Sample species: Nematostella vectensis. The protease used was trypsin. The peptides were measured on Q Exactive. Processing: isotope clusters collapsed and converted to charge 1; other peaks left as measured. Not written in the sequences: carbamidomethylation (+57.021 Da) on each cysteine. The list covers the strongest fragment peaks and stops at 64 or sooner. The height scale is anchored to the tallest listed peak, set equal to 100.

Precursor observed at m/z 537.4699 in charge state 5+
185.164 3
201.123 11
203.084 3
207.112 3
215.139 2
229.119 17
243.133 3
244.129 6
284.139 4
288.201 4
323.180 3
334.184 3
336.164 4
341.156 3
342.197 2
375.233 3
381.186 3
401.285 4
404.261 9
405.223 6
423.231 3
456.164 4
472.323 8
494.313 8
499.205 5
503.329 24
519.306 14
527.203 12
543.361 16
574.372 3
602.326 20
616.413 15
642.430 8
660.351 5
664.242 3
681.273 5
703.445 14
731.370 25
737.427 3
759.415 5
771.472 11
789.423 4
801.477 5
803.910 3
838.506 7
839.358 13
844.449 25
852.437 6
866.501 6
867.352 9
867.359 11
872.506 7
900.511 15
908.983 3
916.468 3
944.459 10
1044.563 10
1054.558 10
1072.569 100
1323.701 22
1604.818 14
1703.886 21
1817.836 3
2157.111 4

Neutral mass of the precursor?
The calculation (m/z − 1.00728) × 5 returns 2682.313 Da.

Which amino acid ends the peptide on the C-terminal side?
Lysine (K)

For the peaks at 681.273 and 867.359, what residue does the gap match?
Measured gap 186.086 versus residue mass 186.079: a match to tryptophan (W).

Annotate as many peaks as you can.
503.329 y4, 1323.701 y11, 1703.886 y15, 616.413 y5, 703.445 y6, 1604.818 y14, 839.358 a8, 527.203 b5, 867.359 b8, 404.261 y3, 866.501 y7, 244.129 int(VGS), 852.437 y15^2+, 681.273 b7, 499.205 a5, 2157.111 y19, 456.164 b4, 381.186 int(VGSH), 908.983 y16^2+, 1817.836 b17

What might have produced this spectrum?
CGTHAPGWIVGSHPSLCYSLVTRK
Confidence: very high

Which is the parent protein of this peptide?
UMOD/GP2/OIT3-like D8C domain-containing protein (NEMVEDRAFT_v1g8006, A7T5R6), residues 11 to 34.

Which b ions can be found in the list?
b4, b5, b7, b8 and b17.

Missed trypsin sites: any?
1 found, after R23.

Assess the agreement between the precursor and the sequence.
The computed m/z is 537.4705; the error is therefore -1.0 ppm.